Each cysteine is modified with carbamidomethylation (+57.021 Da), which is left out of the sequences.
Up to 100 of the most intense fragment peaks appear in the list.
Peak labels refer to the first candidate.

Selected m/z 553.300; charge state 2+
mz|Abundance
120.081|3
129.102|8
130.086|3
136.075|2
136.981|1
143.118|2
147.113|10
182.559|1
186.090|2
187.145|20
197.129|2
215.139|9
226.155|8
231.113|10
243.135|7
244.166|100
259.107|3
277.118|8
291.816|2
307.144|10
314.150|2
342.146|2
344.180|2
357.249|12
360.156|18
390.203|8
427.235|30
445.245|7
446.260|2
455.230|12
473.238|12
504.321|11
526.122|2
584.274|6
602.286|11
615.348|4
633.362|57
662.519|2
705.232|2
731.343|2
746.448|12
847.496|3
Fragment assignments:
mz,ion
147.113,y(1)
244.166,y(2)
357.249,y(3)
504.321,y(4)
633.362,y(5)
746.448,y(6)
847.496,y(7)
259.107,b(2)
360.156,b(3)
473.238,b(4)
602.286,b(5)
129.102,y(1)-H2O
130.086,y(1)-NH3
226.155,y(2)-H2O
615.348,y(5)-H2O
342.146,b(3)-H2O
455.230,b(4)-H2O
584.274,b(5)-H2O
731.343,b(6)-H2O
231.113,a(2)
445.245,a(4)
187.145,int. TI-CO
197.129,int. TI-H2O
215.139,int. TI
243.135,int. IE
277.118,int. EF
344.180,int. TIE
390.203,int. IEF
120.081,F immonium
Best candidate: [Gln->pyro-Glu]-QFTIEFIPK, very high
Matched intensity: 86%
Backbone bonds with an ion: 7 of 8
Protein's organism: Trichoplusia ni
Precursor neutral mass: 1104.585 Da

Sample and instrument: Species in the dataset: Spodoptera frugiperda and Trichoplusia ni. Sample conditions: strain: High Five; material: cells; extract: tryptic peptides, high pH reversed-phase prefractionated; method: MaxQuant Andromeda peak list, HCD FTMS. The proteins had been digested by trypsin. Multiply charged fragments may be listed at their singly charged m/z, since the data were charge-deconvoluted.